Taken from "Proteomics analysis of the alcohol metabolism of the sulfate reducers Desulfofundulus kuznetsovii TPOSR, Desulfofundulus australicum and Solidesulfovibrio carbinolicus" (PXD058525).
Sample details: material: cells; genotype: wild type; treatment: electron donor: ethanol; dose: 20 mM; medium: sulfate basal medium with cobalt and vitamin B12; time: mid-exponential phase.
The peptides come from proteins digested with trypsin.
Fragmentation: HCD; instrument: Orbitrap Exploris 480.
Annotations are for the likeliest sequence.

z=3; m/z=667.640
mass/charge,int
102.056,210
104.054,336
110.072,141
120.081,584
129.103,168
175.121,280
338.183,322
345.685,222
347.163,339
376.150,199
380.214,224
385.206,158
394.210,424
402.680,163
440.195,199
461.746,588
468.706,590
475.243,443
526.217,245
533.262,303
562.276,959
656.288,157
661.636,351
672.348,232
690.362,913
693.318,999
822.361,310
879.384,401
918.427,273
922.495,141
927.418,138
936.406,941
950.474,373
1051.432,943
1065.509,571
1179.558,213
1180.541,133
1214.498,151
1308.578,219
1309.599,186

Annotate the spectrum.
175.121 y1; 338.183 y2; 475.243 y3; 562.276 y4; 693.318 y5; 347.163 y5++; 822.361 y6; 879.384 y7; 440.195 y7++; 936.406 y8; 468.706 y8++; 1051.432 y9; 526.217 y9++; 1214.498 y10; 927.418 y16++; 690.362 b6; 345.685 b6++; 394.210 b7++; 950.474 b8; 1065.509 b9; 533.262 b9++; 1179.558 b11; 402.680 y6-H2O++; 672.348 b6-H2O; 385.206 b7-H2O++; 661.636 parent-H2O+++; 376.150 internal PYD; 102.056 immonium E; 104.054 immonium M; 110.072 immonium H; 120.081 immonium F

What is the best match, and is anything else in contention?
FGIRESPYDGGEMSHYR - 99%